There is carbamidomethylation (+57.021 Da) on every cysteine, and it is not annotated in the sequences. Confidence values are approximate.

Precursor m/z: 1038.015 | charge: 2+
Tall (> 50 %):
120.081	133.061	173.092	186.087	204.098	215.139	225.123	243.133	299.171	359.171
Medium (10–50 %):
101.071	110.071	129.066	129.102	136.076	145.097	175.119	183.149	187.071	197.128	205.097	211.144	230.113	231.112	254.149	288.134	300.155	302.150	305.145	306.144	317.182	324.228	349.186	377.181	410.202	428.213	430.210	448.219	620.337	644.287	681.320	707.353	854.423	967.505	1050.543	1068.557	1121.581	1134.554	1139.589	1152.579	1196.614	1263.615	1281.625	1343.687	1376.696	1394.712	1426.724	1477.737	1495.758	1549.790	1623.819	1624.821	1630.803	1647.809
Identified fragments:
* 133.061 = y1 +N
* 204.098 = y2 +A
* 305.145 = y3 +T
* 681.320 = y7
* 1647.809 = y15
* 243.133 = b2 +EL
* 300.155 = b3 +G
* 428.213 = b4 +Q
* 1134.554 = b10
* 1281.625 = b11 +F
* 1394.712 = b12 +L
* 1495.758 = b13 +T
* 1623.819 = b15 +AG
* 186.087 = y2-H2O
* 187.071 = y2-NH3
* 1630.803 = y15-NH3
* 225.123 = b2-H2O
* 410.202 = b4-H2O
* 620.337 = b6-H2O
* 1263.615 = b11-H2O
* 1376.696 = b12-H2O
* 1477.737 = b13-H2O
* 215.139 = a2
* 129.066 = AG internal
* 145.097 = TA-CO internal
* 173.092 = TA internal
* 183.149 = PI-CO internal
* 205.097 = GF internal
* 211.144 = PI internal
* 230.113 = TAG internal
* 288.134 = GFT-H2O internal
* 299.171 = LGQ internal
* 306.144 = GFT internal
* 324.228 = PII internal
* 377.181 = TAGF internal
* 707.353 = PIIMHD internal
* 101.071 = Q immonium
* 110.071 = H immonium
* 120.081 = F immonium
* 1624.821 = b15 M+1
Call: ELGQPIIMHDFLTAGFTAN
Certainty: 99%
Elemental formula: C94H143N23O28S
Peptide ends: one end was not made by the enzyme
Residues the ladder does not order: E1-L2, P5-D10, A14-G15

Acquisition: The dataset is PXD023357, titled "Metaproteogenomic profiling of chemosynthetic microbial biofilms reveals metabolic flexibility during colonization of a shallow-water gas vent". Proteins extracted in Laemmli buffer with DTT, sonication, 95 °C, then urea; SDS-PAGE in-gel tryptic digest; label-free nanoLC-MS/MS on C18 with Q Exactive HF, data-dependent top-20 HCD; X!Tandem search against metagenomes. Sample conditions: organism: microbial mat metagenome (Epsilon- and Gammaproteobacteria); material: filamentous microbial biofilm; setting: shallow-water marine gas vent, about 3 m depth; extract: total protein, Laemmli buffer and urea, in-gel trypsin digest; method: label-free nanoLC-MS/MS, C18, Q Exactive HF, data-dependent acquisition. Proteins were cut into peptides with trypsin.